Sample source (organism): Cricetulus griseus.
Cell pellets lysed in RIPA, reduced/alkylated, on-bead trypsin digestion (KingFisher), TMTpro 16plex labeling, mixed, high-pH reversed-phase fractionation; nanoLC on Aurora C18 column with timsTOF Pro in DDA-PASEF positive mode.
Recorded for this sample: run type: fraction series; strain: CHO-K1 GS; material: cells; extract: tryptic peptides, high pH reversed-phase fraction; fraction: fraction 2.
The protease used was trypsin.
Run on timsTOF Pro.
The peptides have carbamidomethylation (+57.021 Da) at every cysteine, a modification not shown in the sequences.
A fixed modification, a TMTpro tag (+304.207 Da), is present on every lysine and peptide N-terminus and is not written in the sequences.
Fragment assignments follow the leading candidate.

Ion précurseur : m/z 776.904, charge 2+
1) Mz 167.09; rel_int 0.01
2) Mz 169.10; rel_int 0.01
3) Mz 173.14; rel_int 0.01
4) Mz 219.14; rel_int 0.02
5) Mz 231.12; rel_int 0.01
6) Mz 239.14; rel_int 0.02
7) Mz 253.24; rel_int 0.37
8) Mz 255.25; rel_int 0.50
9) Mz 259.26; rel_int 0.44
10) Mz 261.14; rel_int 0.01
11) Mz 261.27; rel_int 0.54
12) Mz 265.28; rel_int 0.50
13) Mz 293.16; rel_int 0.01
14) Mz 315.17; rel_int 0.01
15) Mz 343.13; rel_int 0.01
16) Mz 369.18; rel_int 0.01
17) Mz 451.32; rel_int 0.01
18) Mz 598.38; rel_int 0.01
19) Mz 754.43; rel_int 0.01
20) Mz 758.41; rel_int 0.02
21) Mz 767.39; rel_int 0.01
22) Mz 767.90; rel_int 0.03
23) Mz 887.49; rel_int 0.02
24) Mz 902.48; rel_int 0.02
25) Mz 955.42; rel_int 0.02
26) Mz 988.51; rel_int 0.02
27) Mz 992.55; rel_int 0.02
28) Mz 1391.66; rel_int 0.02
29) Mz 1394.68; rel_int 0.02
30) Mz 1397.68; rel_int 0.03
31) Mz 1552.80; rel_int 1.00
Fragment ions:
451.32  y1 +K
598.38  y2 +F
758.41  y3 +C
988.51  y5 +TE
955.42  b5
767.90  parent-H2O(2+)
1552.80  parent
Candidate sequences:
* EMTECFK - 0.90
Modifications: only the fixed ones
Formula: C55[13C]14H111N11[15N]4O20S2
Backbone bonds with an ion: 4 of 6
Observed mass: 1551.793 Da
Order not shown by the fragments: E1-M2, T3-E4